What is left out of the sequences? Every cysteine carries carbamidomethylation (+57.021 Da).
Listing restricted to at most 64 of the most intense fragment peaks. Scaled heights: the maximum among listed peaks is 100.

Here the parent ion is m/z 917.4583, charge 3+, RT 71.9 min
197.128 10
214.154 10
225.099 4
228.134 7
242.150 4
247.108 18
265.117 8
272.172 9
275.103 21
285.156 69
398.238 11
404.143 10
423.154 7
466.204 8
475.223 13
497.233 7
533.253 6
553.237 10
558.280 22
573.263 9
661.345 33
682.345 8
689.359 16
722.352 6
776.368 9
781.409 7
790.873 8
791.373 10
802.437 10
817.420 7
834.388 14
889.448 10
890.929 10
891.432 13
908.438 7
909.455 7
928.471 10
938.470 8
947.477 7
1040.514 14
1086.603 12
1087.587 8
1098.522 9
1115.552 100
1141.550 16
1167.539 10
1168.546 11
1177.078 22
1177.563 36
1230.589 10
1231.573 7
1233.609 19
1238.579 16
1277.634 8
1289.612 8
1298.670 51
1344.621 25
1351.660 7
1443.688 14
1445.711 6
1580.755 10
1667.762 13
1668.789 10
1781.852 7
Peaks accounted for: int QI-CO (214.154), int SH (225.099), int VQ (228.134), int QI (242.150), y2+ (272.172), b3+ (285.156), b4+ (398.238), int HVND (466.204), y4+ (533.253), y9++ (558.280), y5+ (661.345), y12++ (722.352), y6+ (776.368), y13++ (790.873), y13++ M+1 (791.373), y14++ (834.388), y7+ (889.448), y15++ (890.929), y15++ M+1 (891.432), y16-H2O++ (938.470), y16++ (947.477), y17++ (1040.514), y9-NH3+ (1098.522), y9+ (1115.552), y19++ (1141.550), y20-NH3++ (1168.546), y20++ (1177.078), y10+ (1230.589), b22-NH3++ (1231.573), y21++ (1233.609), y11+ (1344.621), y12+ (1443.688), y13+ (1580.755), y14+ (1667.762)
Sequence: GVQIASDWLLSHVNDPELDKCTPR
Probability: 99%
Modified residues: only the fixed ones
Elemental formula: C119H188N34O39S
Precursor mass error: +1.3 ppm
Intensity explained: 60%
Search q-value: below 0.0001
Protein's organism: Dreissena polymorpha

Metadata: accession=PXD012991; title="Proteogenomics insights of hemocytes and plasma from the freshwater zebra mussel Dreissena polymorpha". Sampled organism(s): Dreissena polymorpha. Proteins were proteolysed with trypsin. Acquisition was done on Q Exactive.